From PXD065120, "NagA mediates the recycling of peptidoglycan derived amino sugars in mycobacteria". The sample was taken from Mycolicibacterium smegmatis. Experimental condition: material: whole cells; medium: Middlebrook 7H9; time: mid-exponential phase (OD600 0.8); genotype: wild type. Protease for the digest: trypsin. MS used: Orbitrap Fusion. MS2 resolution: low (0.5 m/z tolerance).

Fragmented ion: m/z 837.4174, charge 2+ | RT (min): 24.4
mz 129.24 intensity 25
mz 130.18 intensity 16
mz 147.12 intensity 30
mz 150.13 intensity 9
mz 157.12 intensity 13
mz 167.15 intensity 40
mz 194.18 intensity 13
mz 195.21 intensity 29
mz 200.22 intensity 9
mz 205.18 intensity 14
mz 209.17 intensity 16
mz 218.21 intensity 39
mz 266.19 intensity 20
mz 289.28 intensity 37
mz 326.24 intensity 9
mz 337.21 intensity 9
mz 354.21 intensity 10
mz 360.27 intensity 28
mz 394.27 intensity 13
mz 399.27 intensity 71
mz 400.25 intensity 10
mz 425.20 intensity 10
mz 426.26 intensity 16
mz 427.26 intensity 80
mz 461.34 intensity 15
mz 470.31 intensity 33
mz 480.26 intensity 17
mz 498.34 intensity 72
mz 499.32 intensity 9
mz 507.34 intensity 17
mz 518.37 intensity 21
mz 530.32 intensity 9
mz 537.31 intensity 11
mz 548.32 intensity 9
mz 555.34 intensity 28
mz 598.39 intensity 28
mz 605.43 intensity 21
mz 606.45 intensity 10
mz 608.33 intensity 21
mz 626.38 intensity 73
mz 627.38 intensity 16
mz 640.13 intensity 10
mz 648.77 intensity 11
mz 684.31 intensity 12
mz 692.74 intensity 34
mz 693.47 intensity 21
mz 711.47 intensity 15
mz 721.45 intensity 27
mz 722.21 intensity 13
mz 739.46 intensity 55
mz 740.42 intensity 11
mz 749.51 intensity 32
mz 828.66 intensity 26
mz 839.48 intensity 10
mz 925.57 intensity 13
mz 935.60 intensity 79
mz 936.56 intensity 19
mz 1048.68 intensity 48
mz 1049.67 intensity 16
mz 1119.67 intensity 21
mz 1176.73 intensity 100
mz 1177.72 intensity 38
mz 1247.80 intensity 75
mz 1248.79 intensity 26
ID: TMGHAGAIVSGSSGTAAAK
Probability correct: 0.99
Chemical formula: C68H116N22O25S
Theoretical neutral mass: 1672.8203 Da
Precursor mass error: -0.0 ppm
Bond coverage: 13 of 18
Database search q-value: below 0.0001
Protein: Succinate--CoA ligase [ADP-forming] subunit alpha (sucD, A0R3M3)
Organism: Mycolicibacterium smegmatis
Residues the ladder does not order: T1-H4, V9-S10, G11-S12
Interpreted peaks: 147.12 -> y1 | 218.21 -> y2 | 289.28 -> y3 | 360.27 -> y4 | 461.34 -> y5 | 518.37 -> y6 | 605.43 -> y7 | 749.51 -> y9 | 935.60 -> y11 | 1048.68 -> y12 | 1119.67 -> y13 | 1176.73 -> y14 | 1247.80 -> y15 | 427.26 -> b4 | 498.34 -> b5 | 555.34 -> b6 | 626.38 -> b7 | 739.46 -> b8 | 925.57 -> b10 | 129.24 -> y1-H2O | 200.22 -> y2-H2O | 480.26 -> b5-H2O | 537.31 -> b6-H2O | 608.33 -> b7-H2O | 721.45 -> b8-H2O | 205.18 -> a2 | 399.27 -> a4 | 470.31 -> a5 | 598.39 -> a7 | 711.47 -> a8 | 828.66 -> prec-H2O^2 | 499.32 -> b5 M+1 | 606.45 -> y7 M+1 | 627.38 -> b7 M+1 | 740.42 -> b8 M+1 | 936.56 -> y11 M+1 | 1049.67 -> y12 M+1 | 1177.72 -> y14 M+1 | 1248.79 -> y15 M+1